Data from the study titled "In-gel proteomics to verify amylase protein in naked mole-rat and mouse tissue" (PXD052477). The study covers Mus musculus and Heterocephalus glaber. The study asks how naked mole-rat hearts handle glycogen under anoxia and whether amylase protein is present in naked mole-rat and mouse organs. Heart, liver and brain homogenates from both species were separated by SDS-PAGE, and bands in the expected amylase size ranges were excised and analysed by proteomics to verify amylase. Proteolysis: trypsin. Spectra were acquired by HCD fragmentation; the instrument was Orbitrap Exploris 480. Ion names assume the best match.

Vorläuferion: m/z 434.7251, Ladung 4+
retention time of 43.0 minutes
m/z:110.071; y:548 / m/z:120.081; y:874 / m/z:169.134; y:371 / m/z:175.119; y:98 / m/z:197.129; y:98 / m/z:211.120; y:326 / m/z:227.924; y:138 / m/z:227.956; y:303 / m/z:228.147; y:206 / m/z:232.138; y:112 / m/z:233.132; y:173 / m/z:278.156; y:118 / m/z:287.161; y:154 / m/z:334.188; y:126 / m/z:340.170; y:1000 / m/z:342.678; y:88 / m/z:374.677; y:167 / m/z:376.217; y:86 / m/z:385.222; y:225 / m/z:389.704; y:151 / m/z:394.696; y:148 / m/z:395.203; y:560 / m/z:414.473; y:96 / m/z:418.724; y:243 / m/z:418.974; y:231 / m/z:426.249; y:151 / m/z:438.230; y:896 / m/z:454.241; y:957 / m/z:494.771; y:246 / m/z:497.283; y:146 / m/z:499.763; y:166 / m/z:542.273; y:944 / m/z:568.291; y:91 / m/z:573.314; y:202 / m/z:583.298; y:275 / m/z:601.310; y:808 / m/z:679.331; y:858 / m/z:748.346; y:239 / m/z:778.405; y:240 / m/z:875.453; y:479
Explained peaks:
340.170 → y5++
454.241 → b4
542.273 → y4
438.230 → y7++
120.081 → F immonium
679.331 → y5
601.310 → b5
395.203 → y3
110.071 → H immonium
875.453 → y7
169.134 → int PV-CO
211.120 → b2-NH3
583.298 → b5-H2O
494.771 → y8++
418.724 → parent-CH4SO++++
778.405 → y6
748.346 → b6
418.974 → parent-CH4SO++++ isotope
228.147 → b2
573.314 → a5
374.677 → b6++
426.249 → a4
389.704 → y6++
334.188 → int PVH
232.138 → y2
197.129 → int PV
175.119 → y1
568.291 → y9++
Interpretation: ARPEFM[+15.9949]LPVHFYGR - 99%
Theoretical neutral mass: 1734.8664 Da; Precursor error: +2.8 ppm; Explained intensity: 86%; Bond coverage: 11 of 13; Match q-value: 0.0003; Order not shown by the fragments: A1-R2, P3-E4